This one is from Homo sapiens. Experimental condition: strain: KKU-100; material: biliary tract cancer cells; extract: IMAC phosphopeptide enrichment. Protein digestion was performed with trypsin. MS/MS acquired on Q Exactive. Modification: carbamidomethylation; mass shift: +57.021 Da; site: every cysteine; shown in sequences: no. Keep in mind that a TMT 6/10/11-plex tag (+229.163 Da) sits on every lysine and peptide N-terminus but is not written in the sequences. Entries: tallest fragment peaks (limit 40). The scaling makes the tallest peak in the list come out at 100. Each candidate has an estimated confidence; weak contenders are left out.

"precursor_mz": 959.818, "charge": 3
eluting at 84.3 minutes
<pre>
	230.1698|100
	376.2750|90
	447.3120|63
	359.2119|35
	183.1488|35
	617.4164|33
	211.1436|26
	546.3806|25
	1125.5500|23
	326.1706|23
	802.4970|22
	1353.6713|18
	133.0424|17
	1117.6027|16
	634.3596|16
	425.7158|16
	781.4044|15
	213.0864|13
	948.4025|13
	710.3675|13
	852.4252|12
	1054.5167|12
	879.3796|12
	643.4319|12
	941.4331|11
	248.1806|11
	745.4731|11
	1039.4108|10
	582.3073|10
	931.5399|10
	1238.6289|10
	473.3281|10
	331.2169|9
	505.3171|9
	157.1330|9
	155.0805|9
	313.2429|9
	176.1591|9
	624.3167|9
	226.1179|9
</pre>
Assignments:
230.1698: intact tag
376.2750: y1
447.3120: y2
359.2119: b1
183.1488: int. PL-28
617.4164: y4
211.1436: int. PL
546.3806: y3
1125.5500: b9-98
326.1706: int. IDP
802.4970: y7
1353.6713: b11-98
133.0424: imm(C(cam))
1117.6027: y10
781.4044: b6-98
213.0864: int. DP
710.3675: b5-98
1054.5167: b8-98
879.3796: b6
941.4331: b7-98
745.4731: y6
1039.4108: b7
582.3073: b4-98
931.5399: y8
1238.6289: b10-98
331.2169: a1
155.0805: int. PG
Proposed sequence: EPGS[Phospho]QACLAIDPLVGEEGGAAVAK (confident, 99%)
Mods: phosphorylation on S4
Molecular formula: C115[13C]8H204N29[15N]2O43PS
Intensity explained: 82%
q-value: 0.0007
Measured neutral mass: 2876.432 Da